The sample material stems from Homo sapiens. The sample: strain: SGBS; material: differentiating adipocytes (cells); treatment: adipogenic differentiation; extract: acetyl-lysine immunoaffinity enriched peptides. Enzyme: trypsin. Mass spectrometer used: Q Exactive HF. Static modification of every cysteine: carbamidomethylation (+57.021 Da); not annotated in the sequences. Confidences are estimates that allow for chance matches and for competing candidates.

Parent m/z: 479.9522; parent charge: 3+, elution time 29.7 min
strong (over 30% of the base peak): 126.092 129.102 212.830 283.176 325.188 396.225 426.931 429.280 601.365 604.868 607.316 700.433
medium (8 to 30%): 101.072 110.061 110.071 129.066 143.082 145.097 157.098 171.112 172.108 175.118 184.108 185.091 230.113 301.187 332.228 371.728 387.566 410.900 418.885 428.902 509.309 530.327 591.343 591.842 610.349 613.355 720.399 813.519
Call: GATPGK(+42.01)ALVATPGKK - confident
Mods: acetylation on K6; Chemical formula: C64H112N18O19; Mass error: -0.2 ppm; Cleavages seen: 8 of 14; From protein: Nucleolin (NCL, P19338); Location: 111-125; Organism: Homo sapiens; Observed mass: 1436.835 Da; Order not fixed by the main ion series: G1-A2, P4-A7, G13-K15
Assignments: y3 = 332.228, y4 = 429.280, y5 = 530.327, y6 = 601.365, y6^2+ = 301.187, y7 = 700.433, y8 = 813.519, y12^2+ = 604.868, b2 = 129.066, b3 = 230.113, y1-H2O = 129.102, b7-H2O = 607.316, b8-H2O = 720.399, a2 = 101.072, int PGK = 283.176, int PGK(+42.01) = 325.188, int PGK(+42.01)A = 396.225, int PGK(+42.01)AL = 509.309, imm K(ac)-NH3 = 126.092